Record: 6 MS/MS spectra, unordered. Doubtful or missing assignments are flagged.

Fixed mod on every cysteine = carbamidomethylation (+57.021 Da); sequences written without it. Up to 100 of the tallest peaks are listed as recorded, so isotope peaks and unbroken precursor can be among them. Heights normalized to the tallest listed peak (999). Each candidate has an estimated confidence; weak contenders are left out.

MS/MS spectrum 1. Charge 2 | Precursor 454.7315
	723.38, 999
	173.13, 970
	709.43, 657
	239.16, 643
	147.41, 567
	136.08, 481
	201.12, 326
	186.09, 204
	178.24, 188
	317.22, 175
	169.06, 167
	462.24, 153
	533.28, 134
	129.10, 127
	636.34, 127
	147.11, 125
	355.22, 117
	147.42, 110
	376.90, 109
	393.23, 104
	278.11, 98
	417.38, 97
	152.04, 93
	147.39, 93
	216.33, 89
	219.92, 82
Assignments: no ion series assigned
Candidate peptides: unidentified
Neutral mass: 907.448 Da

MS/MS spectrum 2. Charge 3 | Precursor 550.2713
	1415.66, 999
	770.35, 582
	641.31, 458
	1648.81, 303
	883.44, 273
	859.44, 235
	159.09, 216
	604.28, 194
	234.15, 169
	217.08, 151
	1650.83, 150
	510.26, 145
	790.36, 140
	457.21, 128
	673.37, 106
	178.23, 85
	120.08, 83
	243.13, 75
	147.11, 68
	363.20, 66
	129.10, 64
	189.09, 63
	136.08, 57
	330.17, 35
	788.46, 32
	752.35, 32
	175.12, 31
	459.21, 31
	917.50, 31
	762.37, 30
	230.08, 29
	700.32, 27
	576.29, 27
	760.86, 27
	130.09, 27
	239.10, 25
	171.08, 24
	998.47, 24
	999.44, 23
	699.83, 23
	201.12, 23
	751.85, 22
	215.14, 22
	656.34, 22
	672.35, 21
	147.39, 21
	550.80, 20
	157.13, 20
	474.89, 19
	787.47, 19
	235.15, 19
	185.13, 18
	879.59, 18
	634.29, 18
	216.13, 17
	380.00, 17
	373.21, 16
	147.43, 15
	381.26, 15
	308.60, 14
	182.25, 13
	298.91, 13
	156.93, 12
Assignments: 147.11 [y1 +K] | 234.15 [y2 +S] | 673.37 [y6] | 859.44 [y7 +W] | 457.21 [b4] | 604.28 [b5 +F] | 790.36 [b6 +W] | 1415.66 [b11] | 751.85 [b12^2 +S] | 129.10 [y1-H2O] | 130.09 [y1-NH3] | 216.13 [y2-H2O] | 656.34 [y6-NH3] | 699.83 [b11-NH3^2] | 576.29 [a5] | 762.37 [a6] | 1648.81 [p] | 120.08 [F immonium] | 159.09 [W immonium] | 235.15 [y2 13C]
Candidate peptides:
1. RNGEFWWARPDSK [0.95]
Mods: none
Chemical formula: C75H105N23O20
Neutral mass: 1647.792 Da

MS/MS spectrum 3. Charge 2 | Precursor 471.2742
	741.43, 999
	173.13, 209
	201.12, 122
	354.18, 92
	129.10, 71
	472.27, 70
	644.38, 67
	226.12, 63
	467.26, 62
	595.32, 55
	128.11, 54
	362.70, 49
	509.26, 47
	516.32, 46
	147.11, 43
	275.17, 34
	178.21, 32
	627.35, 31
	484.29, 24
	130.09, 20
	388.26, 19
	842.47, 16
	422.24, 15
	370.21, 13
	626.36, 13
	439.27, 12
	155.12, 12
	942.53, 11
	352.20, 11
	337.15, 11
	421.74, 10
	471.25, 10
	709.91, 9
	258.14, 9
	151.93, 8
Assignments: 147.11 [y1 +K] | 275.17 [y2 +Q] | 388.26 [y3 +L] | 516.32 [y4 +Q] | 644.38 [y5 +Q] | 741.43 [y6 +P] | 842.47 [y7 +T] | 421.74 [y7^2] | 201.12 [b2 +VT] | 129.10 [y1-H2O] | 130.09 [y1-NH3] | 258.14 [y2-NH3] | 627.35 [y5-NH3] | 362.70 [y6-NH3^2] | 173.13 [a2] | 226.12 [PQ internal] | 354.18 [PQQ internal] | 370.21 [QQL internal] | 467.26 [PQQL internal] | 595.32 [PQQLQ internal]
Candidate peptides:
1. VTPQQLQK [0.99]
Mods: none
Chemical formula: C41H72N12O13
Neutral mass: 940.534 Da

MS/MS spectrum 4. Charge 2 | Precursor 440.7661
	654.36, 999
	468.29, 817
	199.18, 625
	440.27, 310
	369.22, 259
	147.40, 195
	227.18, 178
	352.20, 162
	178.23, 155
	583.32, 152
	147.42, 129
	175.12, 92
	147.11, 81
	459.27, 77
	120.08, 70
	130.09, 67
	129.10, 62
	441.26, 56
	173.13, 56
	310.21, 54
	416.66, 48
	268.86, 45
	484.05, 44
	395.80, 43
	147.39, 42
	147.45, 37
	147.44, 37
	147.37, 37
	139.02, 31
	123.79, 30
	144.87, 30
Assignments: 175.12 [y1 +R] | 369.22 [y3 +PP] | 468.29 [y4 +V] | 583.32 [y5 +D] | 654.36 [y6 +A] | 227.18 [b2 +LI] | 352.20 [y3-NH3] | 199.18 [a2]
Candidate peptides:
1. LIADVPPR [0.90]
Mods: none
Chemical formula: C40H69N11O11
Protein match: NADH dehydrogenase [ubiquinone] iron-sulfur protein 6, mitochondrial (LOC113501568, A0A7E5WD28)
Neutral mass: 879.518 Da

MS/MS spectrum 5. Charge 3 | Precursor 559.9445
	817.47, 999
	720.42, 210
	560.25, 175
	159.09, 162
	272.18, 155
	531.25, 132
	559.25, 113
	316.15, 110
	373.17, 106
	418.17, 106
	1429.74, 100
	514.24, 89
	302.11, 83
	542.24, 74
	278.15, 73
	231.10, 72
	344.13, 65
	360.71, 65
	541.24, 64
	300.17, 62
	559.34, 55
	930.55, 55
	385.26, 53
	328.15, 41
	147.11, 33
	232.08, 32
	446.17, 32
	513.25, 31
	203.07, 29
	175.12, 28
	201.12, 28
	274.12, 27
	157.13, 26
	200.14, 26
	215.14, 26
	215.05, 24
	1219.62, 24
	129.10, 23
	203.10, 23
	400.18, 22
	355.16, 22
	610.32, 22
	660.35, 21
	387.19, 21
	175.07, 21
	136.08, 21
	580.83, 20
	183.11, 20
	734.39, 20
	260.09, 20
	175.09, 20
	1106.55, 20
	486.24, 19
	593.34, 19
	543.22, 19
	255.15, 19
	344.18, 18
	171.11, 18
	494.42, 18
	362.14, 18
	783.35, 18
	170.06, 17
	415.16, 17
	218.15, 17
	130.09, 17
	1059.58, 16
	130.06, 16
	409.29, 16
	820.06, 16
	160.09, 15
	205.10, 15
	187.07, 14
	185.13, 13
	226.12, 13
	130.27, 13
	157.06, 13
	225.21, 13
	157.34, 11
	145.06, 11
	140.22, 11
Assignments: 147.11 [y1 +K] | 278.15 [y2 +M] | 734.39 [y6] | 1106.55 [y9 +EDK] | 1219.62 [y10 +I] | 610.32 [y10^2] | 232.08 [b2 +AC] | 129.10 [y1-H2O] | 130.09 [y1-NH3] | 1429.74 [y12-NH3]
Candidate peptides:
1. ACQVIEDKLVEDMK [0.85]
Mods: only the fixed ones
Chemical formula: C70H120N18O25S2
Neutral mass: 1676.812 Da

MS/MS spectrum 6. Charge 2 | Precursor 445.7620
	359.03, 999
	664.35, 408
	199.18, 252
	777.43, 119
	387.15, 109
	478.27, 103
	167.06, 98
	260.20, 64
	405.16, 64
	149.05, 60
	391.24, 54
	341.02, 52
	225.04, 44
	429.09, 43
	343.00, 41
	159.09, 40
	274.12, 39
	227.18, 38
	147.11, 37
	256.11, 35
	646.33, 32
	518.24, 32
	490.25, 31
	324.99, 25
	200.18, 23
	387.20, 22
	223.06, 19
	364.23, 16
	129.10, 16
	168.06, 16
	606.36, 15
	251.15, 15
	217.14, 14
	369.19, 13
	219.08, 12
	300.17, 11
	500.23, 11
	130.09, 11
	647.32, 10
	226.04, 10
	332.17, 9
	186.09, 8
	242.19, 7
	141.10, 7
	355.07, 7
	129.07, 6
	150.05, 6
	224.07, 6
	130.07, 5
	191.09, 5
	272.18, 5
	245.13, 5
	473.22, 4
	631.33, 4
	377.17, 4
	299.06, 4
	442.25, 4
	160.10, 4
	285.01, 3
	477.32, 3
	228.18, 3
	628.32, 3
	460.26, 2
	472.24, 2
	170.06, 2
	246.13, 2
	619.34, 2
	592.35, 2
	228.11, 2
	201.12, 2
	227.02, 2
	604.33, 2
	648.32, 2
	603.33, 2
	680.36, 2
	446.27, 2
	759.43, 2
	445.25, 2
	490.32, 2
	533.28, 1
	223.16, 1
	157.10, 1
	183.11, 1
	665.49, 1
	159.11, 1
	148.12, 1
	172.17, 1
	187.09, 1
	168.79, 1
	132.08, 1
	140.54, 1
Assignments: 147.11 [y1 +K] | 260.20 [y2 +I] | 391.24 [y3 +M] | 478.27 [y4 +S] | 664.35 [y5 +W] | 777.43 [y6 +I] | 227.18 [b2 +II] | 631.33 [b5 +WSM] | 129.10 [y1-H2O] | 130.09 [y1-NH3] | 242.19 [y2-H2O] | 460.26 [y4-H2O] | 646.33 [y5-H2O] | 647.32 [y5-NH3] | 199.18 [a2] | 603.33 [a5] | 332.17 [SMI internal] | 369.19 [IWS-H2O internal] | 387.15 [WSM-H2O internal] | 387.20 [IWS internal] | 405.16 [WSM internal] | 518.24 [IWSM internal] | 159.09 [W immonium] | 148.12 [y1 13C] | 160.10 [W immonium 13C] | 200.18 [a2 13C] | 228.18 [b2 13C]
Candidate peptides:
1. IIWSMIK [0.98]
Mods: none
Chemical formula: C43H71N9O9S
Neutral mass: 889.509 Da

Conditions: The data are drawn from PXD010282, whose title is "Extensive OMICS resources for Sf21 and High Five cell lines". The study's record names Spodoptera frugiperda and Trichoplusia ni. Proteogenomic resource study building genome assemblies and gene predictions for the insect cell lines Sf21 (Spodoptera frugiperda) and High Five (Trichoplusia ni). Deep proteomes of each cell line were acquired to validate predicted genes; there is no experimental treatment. Proteins were subjected to digestion with trypsin. Multiply charged fragments may be listed at their singly charged m/z, since the data were charge-deconvoluted.